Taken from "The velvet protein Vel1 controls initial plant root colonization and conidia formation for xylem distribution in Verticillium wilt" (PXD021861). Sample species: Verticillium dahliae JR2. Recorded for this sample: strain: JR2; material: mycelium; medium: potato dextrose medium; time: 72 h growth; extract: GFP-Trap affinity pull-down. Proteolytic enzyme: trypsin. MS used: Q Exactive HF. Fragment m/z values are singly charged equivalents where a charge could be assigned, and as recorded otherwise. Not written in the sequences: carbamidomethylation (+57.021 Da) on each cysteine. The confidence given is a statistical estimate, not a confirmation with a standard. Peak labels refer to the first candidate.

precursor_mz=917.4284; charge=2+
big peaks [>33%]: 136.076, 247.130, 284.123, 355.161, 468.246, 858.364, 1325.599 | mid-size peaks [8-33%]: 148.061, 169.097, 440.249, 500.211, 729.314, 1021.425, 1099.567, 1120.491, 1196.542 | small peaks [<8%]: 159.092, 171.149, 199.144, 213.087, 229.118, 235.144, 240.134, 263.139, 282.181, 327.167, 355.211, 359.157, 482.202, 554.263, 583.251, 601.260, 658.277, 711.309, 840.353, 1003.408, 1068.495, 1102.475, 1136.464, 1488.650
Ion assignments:
148.061: y1 +E
247.130: y2 +V
213.087: b2 +DP
284.123: b3 +A
355.161: b4 +A
468.246: b5 +I
1068.495: b10
1196.542: b12 +GA
1325.599: b13 +E
1488.650: b14 +Y
229.118: y2-H2O
327.167: a4
440.249: a5
169.097: internal-PA
171.149: internal-VV-CO
199.144: internal-VV
235.144: internal-YV-CO
240.134: internal-PAA
263.139: internal-YV
282.181: internal-AIP
359.157: internal-ETGA
500.211: internal-PWSE
601.260: internal-PWSET
136.076: imm. Y
159.092: imm. W
Likeliest peptide: DPAAIPWSETGAEYVVE
ID confidence: 99%
PTMs: none; Chemical formula: C83H120N18O29; Precursor error: -2.5 ppm; Explained intensity: 73%; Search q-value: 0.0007; Precursor neutral mass: 1832.842 Da